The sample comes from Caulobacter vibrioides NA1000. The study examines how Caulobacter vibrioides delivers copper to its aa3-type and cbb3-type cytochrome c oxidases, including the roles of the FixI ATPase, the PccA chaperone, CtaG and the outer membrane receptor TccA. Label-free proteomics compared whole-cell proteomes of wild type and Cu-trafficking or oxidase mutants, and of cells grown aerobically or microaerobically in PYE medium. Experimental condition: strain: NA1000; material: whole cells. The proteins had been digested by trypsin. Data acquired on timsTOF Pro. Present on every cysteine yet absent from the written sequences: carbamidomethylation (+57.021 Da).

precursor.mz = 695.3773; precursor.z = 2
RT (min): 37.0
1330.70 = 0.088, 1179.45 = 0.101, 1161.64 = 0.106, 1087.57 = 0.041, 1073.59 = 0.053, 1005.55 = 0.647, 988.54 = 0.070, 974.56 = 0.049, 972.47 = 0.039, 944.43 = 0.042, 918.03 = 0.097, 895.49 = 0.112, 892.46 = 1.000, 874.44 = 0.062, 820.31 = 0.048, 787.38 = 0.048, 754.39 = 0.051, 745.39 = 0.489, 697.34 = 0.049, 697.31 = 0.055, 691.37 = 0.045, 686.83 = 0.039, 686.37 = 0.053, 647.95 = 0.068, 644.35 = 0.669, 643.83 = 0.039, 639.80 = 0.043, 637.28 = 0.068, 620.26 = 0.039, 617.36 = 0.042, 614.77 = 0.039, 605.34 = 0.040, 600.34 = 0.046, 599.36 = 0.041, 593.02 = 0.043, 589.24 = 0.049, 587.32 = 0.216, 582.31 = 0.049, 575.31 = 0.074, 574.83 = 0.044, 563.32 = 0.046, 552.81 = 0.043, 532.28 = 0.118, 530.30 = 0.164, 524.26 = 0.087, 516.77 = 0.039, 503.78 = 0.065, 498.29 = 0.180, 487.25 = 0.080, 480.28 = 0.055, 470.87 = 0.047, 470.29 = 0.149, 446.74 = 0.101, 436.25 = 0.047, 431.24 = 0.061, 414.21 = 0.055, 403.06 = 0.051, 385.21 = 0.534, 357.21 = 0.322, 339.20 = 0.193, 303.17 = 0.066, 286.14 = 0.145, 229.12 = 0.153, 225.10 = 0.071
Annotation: [(303.17, "y3"), (431.24, "y4"), (530.30, "y5"), (587.32, "y6"), (644.35, "y7"), (745.39, "y8"), (892.46, "y9"), (1005.55, "y10"), (552.81, "y11^2+"), (1161.64, "y12"), (229.12, "b2"), (286.14, "b3"), (385.21, "b4"), (498.29, "b5"), (1087.57, "b11"), (414.21, "y4-17"), (874.44, "y9-18"), (480.28, "b5-18"), (357.21, "a4"), (470.29, "a5"), (686.37, "parent-18^2+")]
Candidate: LDGVLFTGGVQAGR
Confidence: 0.99
Modifications: none
Calculated monoisotopic mass: 1388.7412 Da
Explained intensity: 66%
Source protein: N-succinylglutamate 5-semialdehyde dehydrogenase 1 (astD1, Q9AAL5)
Observed mass: 1388.740 Da
Cleavage: one end was not made by the enzyme